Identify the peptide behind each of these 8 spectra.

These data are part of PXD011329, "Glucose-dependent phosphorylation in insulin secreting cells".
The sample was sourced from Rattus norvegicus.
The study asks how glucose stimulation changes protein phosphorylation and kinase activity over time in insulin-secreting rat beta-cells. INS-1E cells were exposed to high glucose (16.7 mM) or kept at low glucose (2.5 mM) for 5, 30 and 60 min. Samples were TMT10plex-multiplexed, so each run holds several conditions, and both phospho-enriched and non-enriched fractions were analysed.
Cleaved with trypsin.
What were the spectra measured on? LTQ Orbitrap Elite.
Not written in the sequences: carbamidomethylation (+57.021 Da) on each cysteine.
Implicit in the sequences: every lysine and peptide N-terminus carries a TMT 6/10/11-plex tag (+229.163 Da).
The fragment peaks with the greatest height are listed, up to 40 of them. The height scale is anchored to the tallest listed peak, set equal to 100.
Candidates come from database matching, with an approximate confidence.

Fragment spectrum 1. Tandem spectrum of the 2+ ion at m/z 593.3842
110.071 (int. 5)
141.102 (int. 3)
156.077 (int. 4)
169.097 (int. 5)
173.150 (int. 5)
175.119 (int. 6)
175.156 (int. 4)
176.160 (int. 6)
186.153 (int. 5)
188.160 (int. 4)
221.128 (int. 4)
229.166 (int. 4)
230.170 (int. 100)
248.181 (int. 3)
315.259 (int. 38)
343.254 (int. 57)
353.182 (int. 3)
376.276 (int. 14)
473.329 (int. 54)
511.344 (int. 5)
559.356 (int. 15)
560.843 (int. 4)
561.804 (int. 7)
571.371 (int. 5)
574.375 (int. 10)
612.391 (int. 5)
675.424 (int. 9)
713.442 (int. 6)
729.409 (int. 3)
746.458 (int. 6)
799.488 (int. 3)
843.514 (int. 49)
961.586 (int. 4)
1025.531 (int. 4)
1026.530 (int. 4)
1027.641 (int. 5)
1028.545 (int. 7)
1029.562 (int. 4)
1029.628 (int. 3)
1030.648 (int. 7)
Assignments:
y1	376.276
y2	473.329
y3	574.375
y4	675.424
y5	746.458
y6	843.514
b1	343.254
b3	511.344
b4	612.391
b5	713.442
a1	315.259
int PA-CO	141.102
int PA	169.097
cleaved tag	230.170
Rank 1: LPATTPK (prob. 99%)
Mods: only the fixed ones
Monoisotopic mass: 1184.7535 Da
Explained intensity: 73%
Cleavages seen: 6 of 6
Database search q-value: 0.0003
Taxon: Rattus norvegicus
Precursor neutral mass: 1184.754 Da

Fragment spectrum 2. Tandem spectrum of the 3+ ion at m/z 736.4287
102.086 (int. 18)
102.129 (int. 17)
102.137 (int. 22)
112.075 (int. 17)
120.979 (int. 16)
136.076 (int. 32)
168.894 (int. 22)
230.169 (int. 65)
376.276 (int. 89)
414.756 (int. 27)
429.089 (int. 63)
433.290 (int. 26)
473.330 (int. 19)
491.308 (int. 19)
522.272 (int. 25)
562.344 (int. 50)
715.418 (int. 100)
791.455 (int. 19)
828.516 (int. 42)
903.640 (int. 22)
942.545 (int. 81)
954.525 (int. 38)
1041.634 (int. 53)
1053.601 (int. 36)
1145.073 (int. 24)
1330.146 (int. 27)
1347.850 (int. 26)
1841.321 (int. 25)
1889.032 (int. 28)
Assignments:
y1	376.276
y2	491.308
y3	562.344
y6	791.455
y7	954.525
y8	1053.601
b5	715.418
b6	828.516
b7	942.545
b8	1041.634
immonium Y	136.076
Rank 1: VTEGVLNVIVYASAADK (prob. 99%)
Mods: only the fixed ones
Monoisotopic mass: 2206.2615 Da
Explained intensity: 53%
Cleavages seen: 10 of 16
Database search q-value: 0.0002
Taxon: Rattus norvegicus
Precursor neutral mass: 2206.264 Da

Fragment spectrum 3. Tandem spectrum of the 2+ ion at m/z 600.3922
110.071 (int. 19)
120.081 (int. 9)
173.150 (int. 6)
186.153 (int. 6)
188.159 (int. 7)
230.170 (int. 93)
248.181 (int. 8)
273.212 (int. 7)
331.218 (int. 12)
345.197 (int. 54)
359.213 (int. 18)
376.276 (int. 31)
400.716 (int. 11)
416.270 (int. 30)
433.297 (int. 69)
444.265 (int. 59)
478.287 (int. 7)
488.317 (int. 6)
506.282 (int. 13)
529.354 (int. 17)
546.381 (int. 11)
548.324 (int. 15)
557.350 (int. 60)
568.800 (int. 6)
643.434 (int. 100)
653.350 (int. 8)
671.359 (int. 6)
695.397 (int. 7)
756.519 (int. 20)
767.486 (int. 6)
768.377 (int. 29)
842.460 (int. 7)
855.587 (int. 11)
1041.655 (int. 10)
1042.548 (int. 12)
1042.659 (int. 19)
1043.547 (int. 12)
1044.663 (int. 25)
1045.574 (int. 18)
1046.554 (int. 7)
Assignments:
y1	376.276
y2	433.297
y3	546.381
y4	643.434
y5	756.519
y6	855.587
b1	345.197
b2	444.265
b3	557.350
b5	767.486
a2	416.270
a3	529.354
cleaved tag	230.170
Rank 1: DVLPLGK (prob. 99%)
Mods: only the fixed ones
Monoisotopic mass: 1198.7691 Da
Explained intensity: 65%
Cleavages seen: 6 of 6
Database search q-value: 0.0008
Precursor neutral mass: 1198.770 Da

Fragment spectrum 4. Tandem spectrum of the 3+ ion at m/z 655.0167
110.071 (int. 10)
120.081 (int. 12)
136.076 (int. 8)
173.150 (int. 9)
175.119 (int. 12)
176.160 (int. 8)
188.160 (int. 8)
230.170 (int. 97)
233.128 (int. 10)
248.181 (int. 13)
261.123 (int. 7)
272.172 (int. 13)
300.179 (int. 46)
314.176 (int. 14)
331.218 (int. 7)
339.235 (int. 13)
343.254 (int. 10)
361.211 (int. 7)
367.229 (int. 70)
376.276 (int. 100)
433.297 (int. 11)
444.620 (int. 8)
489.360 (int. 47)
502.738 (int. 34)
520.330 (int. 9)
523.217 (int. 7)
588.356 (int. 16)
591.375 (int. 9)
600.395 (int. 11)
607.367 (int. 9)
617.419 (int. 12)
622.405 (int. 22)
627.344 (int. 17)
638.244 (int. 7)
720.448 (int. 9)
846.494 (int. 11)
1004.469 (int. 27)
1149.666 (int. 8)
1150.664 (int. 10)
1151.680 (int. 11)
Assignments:
y1	376.276
y2	489.360
y3	617.419
y5	846.494
b1	367.229
b3	627.344
b3^2	314.176
b6	1004.469
b6^2	502.738
y3-NH3	600.395
a1	339.235
int PY-CO	233.128
int PY	261.123
int PYFD	523.217
int PYFDD	638.244
immonium H	110.071
immonium F	120.081
immonium Y	136.076
cleaved tag	230.170
Rank 1: HPYFDDLDNQIK (prob. 99%)
Mods: only the fixed ones
Monoisotopic mass: 1962.0253 Da
Explained intensity: 67%
Cleavages seen: 7 of 11
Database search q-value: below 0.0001
Taxon: Rattus norvegicus
Precursor neutral mass: 1962.028 Da

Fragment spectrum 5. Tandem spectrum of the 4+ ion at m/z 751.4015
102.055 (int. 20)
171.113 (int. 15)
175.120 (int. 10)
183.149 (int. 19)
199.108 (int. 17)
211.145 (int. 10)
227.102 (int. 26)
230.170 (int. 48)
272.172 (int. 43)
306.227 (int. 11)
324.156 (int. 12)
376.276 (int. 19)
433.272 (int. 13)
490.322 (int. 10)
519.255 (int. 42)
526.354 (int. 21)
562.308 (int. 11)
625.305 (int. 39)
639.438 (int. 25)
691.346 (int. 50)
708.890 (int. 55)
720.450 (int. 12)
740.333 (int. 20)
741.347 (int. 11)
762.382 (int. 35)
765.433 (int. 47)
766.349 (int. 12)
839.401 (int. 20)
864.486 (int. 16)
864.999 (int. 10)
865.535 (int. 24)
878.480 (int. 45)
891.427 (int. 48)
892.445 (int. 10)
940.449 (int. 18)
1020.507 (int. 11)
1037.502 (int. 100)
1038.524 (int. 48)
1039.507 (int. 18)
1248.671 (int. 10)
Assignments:
y1	175.120
y2	272.172
y5	625.305
y6	740.333
y7	839.401
y8	940.449
y9	1037.502
y9^2	519.255
b4	562.308
b5	691.346
b6	762.382
b7	891.427
b10^2	708.890
b11^2	765.433
b13^2	878.480
int PT-CO	171.113
int IP-CO	183.149
int PT	199.108
int IP	211.145
int EP	227.102
int PEP	324.156
int PAK	526.354
int PAKI	639.438
int PAKIPE	865.535
immonium E	102.055
cleaved tag	230.170
Rank 1: GSSTEAEPAKIPEPIPTVDSHEPR (prob. 99%)
Mods: only the fixed ones
Monoisotopic mass: 3001.5762 Da
Explained intensity: 80%
Cleavages seen: 14 of 23
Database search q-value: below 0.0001
Precursor neutral mass: 3001.577 Da

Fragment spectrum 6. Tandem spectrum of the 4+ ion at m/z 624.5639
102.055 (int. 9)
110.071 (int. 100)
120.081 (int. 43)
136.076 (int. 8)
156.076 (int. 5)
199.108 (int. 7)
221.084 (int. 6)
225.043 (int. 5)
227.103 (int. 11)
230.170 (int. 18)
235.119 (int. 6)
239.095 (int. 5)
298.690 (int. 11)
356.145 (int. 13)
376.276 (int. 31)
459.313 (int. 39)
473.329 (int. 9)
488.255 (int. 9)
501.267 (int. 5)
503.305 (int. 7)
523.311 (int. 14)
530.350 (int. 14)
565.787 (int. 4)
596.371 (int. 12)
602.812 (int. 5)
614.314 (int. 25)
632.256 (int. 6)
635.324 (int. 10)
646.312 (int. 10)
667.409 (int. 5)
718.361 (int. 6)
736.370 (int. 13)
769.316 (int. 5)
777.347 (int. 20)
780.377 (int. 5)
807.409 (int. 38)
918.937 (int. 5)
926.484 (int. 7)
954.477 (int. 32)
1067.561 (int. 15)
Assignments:
y1	376.276
y2	523.311
y8^2	646.312
b2	488.255
b3	635.324
b4	736.370
b5	807.409
b6	954.477
b7	1067.561
b8^2	602.812
b11^2	780.377
y2-CH4SO	459.313
y3-CH4SO	596.371
y8-CH4SO^2	614.314
b4-H2O	718.361
a6	926.484
int PE-CO	199.108
int PE	227.103
int HP	235.119
int PEE	356.145
int PEEFE	632.256
int PEEFEH	769.316
immonium E	102.055
immonium H	110.071
immonium F	120.081
cleaved tag	230.170
Rank 1: EEFTAFLHPEEFEHM(ox)K (prob. 99%)
Mods: oxidation on M15
Monoisotopic mass: 2494.2244 Da
Explained intensity: 82%
Cleavages seen: 10 of 15
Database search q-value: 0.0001
Taxon: Rattus norvegicus
Precursor neutral mass: 2494.226 Da

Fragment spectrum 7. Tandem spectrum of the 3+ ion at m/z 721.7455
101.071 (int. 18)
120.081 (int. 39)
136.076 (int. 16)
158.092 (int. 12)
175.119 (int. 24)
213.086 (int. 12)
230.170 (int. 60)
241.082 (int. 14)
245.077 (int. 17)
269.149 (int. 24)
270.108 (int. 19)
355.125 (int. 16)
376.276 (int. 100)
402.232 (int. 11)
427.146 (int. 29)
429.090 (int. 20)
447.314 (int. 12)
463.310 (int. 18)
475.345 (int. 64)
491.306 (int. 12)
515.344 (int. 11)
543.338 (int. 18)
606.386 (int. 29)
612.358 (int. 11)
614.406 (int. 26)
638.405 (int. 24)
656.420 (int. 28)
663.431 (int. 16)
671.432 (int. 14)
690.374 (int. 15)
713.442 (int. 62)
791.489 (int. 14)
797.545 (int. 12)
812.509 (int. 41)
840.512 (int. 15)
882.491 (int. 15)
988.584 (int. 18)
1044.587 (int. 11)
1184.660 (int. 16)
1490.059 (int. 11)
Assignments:
y1	376.276
y2	475.345
y3	606.386
b4	690.374
int PDG	270.108
cleaved tag	230.170
Rank 1: EM(ox)ALLATSLPDGIMVK (prob. 90%)
Mods: oxidation on M2
Monoisotopic mass: 2162.2096 Da
Explained intensity: 30%
Cleavages seen: 4 of 15
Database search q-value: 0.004
Taxon: Rattus norvegicus
Precursor neutral mass: 2162.215 Da

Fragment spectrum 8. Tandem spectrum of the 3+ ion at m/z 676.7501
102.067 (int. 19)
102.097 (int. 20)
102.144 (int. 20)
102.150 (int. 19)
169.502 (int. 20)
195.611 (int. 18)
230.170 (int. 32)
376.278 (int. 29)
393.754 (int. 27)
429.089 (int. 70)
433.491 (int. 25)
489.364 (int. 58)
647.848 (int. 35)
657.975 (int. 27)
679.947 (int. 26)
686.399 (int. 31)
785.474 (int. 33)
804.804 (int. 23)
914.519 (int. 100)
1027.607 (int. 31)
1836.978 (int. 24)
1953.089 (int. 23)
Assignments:
y1	376.278
y2	489.364
b4	686.399
b5	785.474
b6	914.519
b7	1027.607
Rank 1: EVEVVEIIQATVIK (prob. 90%)
Mods: only the fixed ones
Monoisotopic mass: 2027.2284 Da
Explained intensity: 40%
Cleavages seen: 6 of 13
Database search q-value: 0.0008
Taxon: Rattus norvegicus
Precursor neutral mass: 2027.228 Da